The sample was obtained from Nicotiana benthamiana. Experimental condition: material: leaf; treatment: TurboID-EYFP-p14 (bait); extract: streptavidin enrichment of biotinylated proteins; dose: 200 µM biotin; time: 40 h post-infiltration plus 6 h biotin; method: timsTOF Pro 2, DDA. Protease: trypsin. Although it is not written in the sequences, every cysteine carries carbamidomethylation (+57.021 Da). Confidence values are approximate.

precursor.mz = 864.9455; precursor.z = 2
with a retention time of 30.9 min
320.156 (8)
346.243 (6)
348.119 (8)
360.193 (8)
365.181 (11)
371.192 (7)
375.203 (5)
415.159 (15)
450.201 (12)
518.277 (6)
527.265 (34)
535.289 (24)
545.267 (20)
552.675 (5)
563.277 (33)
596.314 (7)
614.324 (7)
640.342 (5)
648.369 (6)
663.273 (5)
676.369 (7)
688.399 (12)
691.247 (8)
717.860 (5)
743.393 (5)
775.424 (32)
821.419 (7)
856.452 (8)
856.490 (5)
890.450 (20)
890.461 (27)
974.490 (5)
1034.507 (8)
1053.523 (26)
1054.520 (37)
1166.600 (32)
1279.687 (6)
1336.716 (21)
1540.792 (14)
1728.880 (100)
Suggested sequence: STGFGLIYDSVENAKK, high, 99%
PTMs: none
Molecular formula: C77H121N19O26
Calculated monoisotopic mass: 1727.8730 Da
Precursor mass error: +2.0 ppm
Backbone bonds with an ion: 10 of 15
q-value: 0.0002
Order not fixed by the main ion series: G3-F4, V11-N13, A14-K16
Peak identities: 346.243: y_3; 375.203: int. GFGL; 450.201: b_5; 527.265: y_9^2; 535.289: a_6; 545.267: b_6-H2O; 563.277: b_6; 640.342: y_11^2; 648.369: a_7; 676.369: b_7; 688.399: y_6; 775.424: y_7; 821.419: y_15^2; 890.461: y_8; 1053.523: y_9; 1166.600: y_10; 1279.687: y_11; 1336.716: y_12; 1540.792: y_14; 1728.880: parent